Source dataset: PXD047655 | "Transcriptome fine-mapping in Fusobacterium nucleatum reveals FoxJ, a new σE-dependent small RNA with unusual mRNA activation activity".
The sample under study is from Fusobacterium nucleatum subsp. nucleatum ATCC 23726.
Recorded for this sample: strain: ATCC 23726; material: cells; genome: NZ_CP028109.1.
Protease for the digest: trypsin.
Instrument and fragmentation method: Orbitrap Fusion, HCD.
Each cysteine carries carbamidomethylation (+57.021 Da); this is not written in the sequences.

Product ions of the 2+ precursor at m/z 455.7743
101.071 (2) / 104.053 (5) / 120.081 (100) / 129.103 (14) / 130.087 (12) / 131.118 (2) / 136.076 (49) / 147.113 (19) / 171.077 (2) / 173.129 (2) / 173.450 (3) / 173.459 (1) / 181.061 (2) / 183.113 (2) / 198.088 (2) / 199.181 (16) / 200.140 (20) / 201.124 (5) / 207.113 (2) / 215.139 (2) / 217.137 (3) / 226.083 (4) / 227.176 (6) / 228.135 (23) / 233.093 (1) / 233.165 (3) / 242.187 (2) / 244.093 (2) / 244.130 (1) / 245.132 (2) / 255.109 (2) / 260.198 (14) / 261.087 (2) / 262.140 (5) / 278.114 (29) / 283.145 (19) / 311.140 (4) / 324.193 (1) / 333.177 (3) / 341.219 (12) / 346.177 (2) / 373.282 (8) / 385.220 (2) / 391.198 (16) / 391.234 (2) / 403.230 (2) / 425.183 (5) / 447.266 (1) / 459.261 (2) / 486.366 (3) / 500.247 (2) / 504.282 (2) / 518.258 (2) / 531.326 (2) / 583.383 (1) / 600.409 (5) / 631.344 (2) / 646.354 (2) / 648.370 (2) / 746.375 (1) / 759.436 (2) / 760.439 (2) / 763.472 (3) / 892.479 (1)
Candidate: FYNIILK [almost certain, 99%]
Modifications: none
Share of listed intensity explained: 81%
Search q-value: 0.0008
Source protein: UDP-2,4-diacetamido-2,4, 6-trideoxy-beta-L-altropyranose hydrolase (HMPREF0397_1944, D5RFF9)
Taxon: Fusobacterium nucleatum
Residues the ladder does not order: none
Peak assignments: 120.08 (Imm-F) | 129.10 (y1-H2O) | 130.09 (y1-NH3) | 136.08 (Imm-Y) | 147.11 (y1) | 199.18 (int II-CO) | 200.14 (int NI-CO) | 227.18 (int II) | 228.14 (int NI) | 242.19 (y2-H2O) | 260.20 (y2) | 278.11 (int YN) | 283.15 (a2) | 311.14 (b2) | 341.22 (int NII) | 373.28 (y3) | 391.20 (int YNI) | 425.18 (b3) | 447.27 (precursor-NH3(2+)) | 486.37 (y4) | 504.28 (int YNII) | 583.38 (y5-NH3) | 600.41 (y5) | 763.47 (y6)